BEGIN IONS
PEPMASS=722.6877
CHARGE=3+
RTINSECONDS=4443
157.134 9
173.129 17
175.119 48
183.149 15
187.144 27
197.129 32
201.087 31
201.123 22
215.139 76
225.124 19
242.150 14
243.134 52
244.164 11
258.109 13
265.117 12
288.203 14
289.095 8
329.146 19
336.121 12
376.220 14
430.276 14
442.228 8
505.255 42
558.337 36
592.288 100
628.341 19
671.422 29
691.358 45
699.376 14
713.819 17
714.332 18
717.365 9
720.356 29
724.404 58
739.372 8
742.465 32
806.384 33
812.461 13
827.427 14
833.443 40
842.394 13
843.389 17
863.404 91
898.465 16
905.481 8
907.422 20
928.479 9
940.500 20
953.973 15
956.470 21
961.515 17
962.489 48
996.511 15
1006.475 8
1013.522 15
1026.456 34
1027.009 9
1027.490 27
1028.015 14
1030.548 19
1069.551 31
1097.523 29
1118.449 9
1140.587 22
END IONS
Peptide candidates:
1) GAEALQKIEEAYGDVSGLC(cam)R, 0.98
Formula: C91H148N26O33S; Calculated mass: 2165.0423 Da; Matched intensity: 30%; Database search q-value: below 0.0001; Protein: Plasma membrane calcium-transporting ATPase 3 (ATP2B3, Q16720); Residues: 42-61
What each peak is: 175.12 -> y1 +R, 505.26 -> y4 +GLC(cam), 592.29 -> y5 +S, 691.36 -> y6 +V, 806.38 -> y7 +D, 863.40 -> y8 +G, 258.11 -> b3 +GAE, 329.15 -> b4 +A, 442.23 -> b5 +L, 1069.55 -> b10, 1140.59 -> b11 +A, 336.12 -> int YGD
Probably mixed in: LEEEADRLITYLDQTTQK, 3+, precursor 722.71. Ions: 243.13 -> b2, 376.22 -> y3, 720.36 -> y6, 833.44 -> y7, 843.39 -> b7, 956.47 -> b8

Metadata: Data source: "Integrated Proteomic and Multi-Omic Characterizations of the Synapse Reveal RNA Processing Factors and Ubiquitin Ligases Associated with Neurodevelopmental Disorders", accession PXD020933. Species in the dataset: Homo sapiens and Mus musculus. Sample details: strain: hiPSC-derived induced neurons; material: induced neurons; time: 3 weeks; extract: postsynaptic density fraction. Cleaved with trypsin. MS2 spectra: HCD, acquired on Q Exactive.